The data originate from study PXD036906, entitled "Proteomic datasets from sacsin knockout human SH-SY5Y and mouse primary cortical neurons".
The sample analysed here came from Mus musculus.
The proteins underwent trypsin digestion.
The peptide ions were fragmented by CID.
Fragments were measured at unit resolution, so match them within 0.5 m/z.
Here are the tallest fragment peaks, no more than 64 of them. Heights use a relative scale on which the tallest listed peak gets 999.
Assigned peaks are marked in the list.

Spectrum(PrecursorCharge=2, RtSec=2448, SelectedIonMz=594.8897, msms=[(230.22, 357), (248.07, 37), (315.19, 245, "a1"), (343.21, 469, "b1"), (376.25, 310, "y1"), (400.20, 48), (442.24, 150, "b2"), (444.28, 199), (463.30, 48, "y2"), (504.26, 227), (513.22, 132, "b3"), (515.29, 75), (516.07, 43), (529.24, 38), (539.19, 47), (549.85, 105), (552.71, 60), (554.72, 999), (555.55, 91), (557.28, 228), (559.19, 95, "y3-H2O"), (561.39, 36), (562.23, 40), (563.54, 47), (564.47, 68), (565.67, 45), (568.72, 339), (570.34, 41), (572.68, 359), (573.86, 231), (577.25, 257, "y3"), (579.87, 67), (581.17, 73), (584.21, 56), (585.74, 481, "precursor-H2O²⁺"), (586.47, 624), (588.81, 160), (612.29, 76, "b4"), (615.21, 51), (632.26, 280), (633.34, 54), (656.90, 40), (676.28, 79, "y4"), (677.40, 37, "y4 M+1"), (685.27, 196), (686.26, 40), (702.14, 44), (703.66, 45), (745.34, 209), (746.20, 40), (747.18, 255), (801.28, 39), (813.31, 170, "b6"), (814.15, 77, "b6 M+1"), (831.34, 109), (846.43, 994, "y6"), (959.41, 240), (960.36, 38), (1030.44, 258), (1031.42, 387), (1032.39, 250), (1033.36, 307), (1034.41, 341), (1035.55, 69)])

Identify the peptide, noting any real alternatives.
* [TMT6plex]-LVAVNSK[TMT6plex] [high, 98%]

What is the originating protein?
Kelch-like protein 42 (Klhl42, Q8BFQ9), residues 284 to 290.

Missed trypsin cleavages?
None.

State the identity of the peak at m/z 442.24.
m/z 442.24 is identified as b2, representing the first 2 residues (LV), charge 1+.

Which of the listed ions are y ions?
y1, y2, y3, y4 and y6.